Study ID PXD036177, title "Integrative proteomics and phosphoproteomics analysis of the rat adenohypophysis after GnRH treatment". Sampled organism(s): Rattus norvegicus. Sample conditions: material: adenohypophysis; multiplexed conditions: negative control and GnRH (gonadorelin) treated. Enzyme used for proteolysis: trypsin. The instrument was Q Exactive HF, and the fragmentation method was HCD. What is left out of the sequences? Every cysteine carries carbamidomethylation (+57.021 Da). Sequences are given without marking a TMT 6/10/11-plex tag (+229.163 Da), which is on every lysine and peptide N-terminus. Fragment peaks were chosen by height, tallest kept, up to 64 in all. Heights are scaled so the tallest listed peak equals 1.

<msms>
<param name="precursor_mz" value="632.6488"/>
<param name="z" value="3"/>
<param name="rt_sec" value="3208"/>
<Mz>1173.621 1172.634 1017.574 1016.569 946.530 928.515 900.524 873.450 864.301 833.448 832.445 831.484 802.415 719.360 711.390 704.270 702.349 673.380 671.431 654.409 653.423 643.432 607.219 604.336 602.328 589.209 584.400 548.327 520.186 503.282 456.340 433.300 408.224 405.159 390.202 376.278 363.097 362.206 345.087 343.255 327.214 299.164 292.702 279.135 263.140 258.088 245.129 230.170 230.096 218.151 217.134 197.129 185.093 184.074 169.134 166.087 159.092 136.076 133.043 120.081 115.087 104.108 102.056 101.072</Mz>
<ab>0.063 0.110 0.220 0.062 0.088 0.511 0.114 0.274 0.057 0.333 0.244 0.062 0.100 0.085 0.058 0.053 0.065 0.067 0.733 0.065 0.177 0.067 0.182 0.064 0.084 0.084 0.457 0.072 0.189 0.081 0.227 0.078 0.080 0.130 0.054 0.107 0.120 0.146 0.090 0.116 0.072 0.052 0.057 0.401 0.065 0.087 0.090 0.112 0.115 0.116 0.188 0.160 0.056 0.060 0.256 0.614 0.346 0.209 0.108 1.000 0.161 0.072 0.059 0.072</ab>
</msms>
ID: LLQSPCPFCDSPVF (prob. 0.99)
Molecular formula: C83[13C]4H131N18[15N]O24S2; Monoisotopic mass: 1894.9160 Da; Bonds covered: 8 of 13; From protein: General transcription factor IIIC subunit 4 (Gtf3c4, A0A8I6AGY8); Location: 805-818; Observed mass: 1894.925 Da
Labelled peaks:
y1	166.087
y3	362.206
b1	343.255
b2	456.340
b3	584.400
b4	671.431
b6	928.515
b8	1172.634
b4-H2O	653.423
b4-NH3	654.409
a4	643.432
a6	900.524
int. CDS-H2O	345.087
int. CDS	363.097
int. CPF	405.159
int. PFCD	520.186
int. PFCDS	607.219
int. PFCDSP	704.270
Q immonium	101.072
F immonium	120.081
C(cam) immonium	133.043
cleaved tag	230.170